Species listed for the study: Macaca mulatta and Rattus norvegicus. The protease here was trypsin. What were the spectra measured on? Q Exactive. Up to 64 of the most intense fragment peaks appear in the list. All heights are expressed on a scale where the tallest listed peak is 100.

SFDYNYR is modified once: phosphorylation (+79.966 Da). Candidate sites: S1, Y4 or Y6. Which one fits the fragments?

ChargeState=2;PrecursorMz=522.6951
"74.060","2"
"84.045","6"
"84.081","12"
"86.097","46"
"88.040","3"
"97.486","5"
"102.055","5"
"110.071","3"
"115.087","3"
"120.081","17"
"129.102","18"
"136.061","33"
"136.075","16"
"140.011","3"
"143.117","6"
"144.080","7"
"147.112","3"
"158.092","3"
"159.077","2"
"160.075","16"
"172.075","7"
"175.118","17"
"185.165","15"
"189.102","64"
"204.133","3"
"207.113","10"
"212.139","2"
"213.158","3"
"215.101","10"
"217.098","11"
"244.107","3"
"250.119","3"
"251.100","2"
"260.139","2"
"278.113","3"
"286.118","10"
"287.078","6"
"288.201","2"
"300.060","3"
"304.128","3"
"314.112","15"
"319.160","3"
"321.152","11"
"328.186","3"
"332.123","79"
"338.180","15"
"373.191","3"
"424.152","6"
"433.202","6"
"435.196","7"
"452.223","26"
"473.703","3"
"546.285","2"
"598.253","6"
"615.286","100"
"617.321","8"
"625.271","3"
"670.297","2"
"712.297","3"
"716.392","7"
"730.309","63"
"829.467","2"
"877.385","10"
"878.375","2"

Site: S1. Peptide: S(+79.97)FDYNYR. Putting the modification on S1 matches y4 at 615.286, y5 at 730.309 and y6 at 877.385; putting it on Y4 does not. Putting the modification on S1 matches y3 at 452.223, y4 at 615.286 and y5 at 730.309; putting it on Y6 does not.

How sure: 0.99
Marked peaks:
m/z 88.040: Imm-D
m/z 120.081: Imm-F
m/z 136.075: Imm-Y
m/z 140.011: a1
m/z 158.092: y1-NH3
m/z 175.118: y1
m/z 217.098: b2-H3PO4
m/z 250.119: YN-CO internal
m/z 278.113: YN internal
m/z 287.078: a2
m/z 321.152: y2-NH3
m/z 332.123: b3-H3PO4
m/z 338.180: y2
m/z 435.196: y3-NH3
m/z 452.223: y3
m/z 473.703: prec-H3PO4^2+
m/z 598.253: y4-NH3
m/z 615.286: y4
m/z 712.297: y5-H2O
m/z 730.309: y5
m/z 877.385: y6